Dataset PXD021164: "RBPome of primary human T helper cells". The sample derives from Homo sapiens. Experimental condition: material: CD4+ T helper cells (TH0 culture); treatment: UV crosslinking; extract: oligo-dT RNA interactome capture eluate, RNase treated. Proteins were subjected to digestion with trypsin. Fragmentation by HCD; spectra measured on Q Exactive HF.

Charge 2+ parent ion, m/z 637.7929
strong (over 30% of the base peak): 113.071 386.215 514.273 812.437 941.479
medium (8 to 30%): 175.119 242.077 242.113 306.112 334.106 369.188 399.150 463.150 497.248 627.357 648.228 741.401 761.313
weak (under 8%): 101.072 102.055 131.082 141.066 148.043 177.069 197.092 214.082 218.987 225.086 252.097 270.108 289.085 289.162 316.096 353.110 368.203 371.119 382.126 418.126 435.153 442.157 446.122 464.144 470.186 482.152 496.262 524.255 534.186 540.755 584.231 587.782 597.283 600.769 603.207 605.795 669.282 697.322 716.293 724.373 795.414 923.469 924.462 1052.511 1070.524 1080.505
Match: [+57.0215]-M[+15.9949]EEANIQPNR
Conf.: fairly confident, 90%
Runners-up: n/a
Explained intensity: 74%
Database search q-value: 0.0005
Protein: Leucine-rich PPR motif-containing protein, mitochondrial (LRPPRC, P42704)
Residues: 188-197
Taxon: Homo sapiens
Observed mass: 1273.571 Da
Residues the ladder does not order: none
Annotated peaks: 175.119 y(1) +R, 289.162 y(2) +N, 386.215 y(3) +P, 514.273 y(4) +Q, 627.357 y(5) +I, 741.401 y(6) +N, 812.437 y(7) +A, 941.479 y(8) +E, 1070.524 y(9) +E, 334.106 b(2) +[+57.0215]-M[+15.9949]E, 463.150 b(3) +E, 534.186 b(4) +A, 648.228 b(5) +N, 761.313 b(6) +I, 368.203 y(3)-H2O, 369.188 y(3)-NH3, 496.262 y(4)-H2O, 497.248 y(4)-NH3, 724.373 y(6)-NH3, 795.414 y(7)-NH3, 923.469 y(8)-H2O, 1052.511 y(9)-H2O, 270.108 b(2)-CH4SO, 316.096 b(2)-H2O, 399.150 b(3)-CH4SO, 470.186 b(4)-CH4SO, 584.231 b(5)-CH4SO, 177.069 a(1), 306.112 a(2), 435.153 a(3), 605.795 precursor-CH4SO++, 101.072 Q immonium, 102.055 E immonium